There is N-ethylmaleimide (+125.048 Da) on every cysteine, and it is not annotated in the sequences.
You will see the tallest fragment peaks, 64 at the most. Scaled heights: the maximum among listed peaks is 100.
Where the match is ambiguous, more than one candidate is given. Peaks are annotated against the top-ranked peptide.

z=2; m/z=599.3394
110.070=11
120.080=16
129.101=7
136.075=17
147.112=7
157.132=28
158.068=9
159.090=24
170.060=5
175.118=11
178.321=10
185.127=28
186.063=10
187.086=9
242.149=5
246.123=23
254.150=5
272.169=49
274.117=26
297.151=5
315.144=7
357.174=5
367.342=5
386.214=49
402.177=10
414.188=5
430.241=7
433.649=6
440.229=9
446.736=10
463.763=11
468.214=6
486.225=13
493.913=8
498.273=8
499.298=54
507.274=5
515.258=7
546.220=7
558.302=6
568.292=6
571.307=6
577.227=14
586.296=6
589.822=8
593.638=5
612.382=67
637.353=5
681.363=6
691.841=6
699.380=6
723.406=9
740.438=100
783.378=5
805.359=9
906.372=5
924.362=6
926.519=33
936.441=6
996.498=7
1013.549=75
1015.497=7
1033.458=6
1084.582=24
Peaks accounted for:
157.132	a2
159.090	Imm-W
175.118	y1
185.127	b2
242.149	int QL
246.123	int SW-CO
254.150	b3-H2O
272.169	y2
274.117	int SW
315.144	int WQ
386.214	y3
402.177	int SWQ
440.229	b4-H2O
463.763	y7++
498.273	y8-H2O++
499.298	y4
507.274	y8++
515.258	int SWQL
558.302	a5
568.292	b5-H2O
586.296	b5
612.382	y5
681.363	b6-H2O
699.380	b6
723.406	y6-NH3
740.438	y6
1013.549	y8
1084.582	y9
Peptide call: LASWQLLNPR
Confidence: 99%
Other contenders: nothing close
Formula: C55H88N16O14 | Intensity explained: 68% | Backbone bonds with an ion: 9 of 9 | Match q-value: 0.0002

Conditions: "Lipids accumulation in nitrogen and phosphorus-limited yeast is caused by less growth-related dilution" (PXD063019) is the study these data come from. The study covers Yarrowia lipolytica and Rhodotorula toruloides. Recorded for this sample: strain: IFO0880; material: cells; method: label-free data-dependent acquisition, Orbitrap Fusion Lumos. Protein digestion was performed with trypsin. Precursors were fragmented using HCD.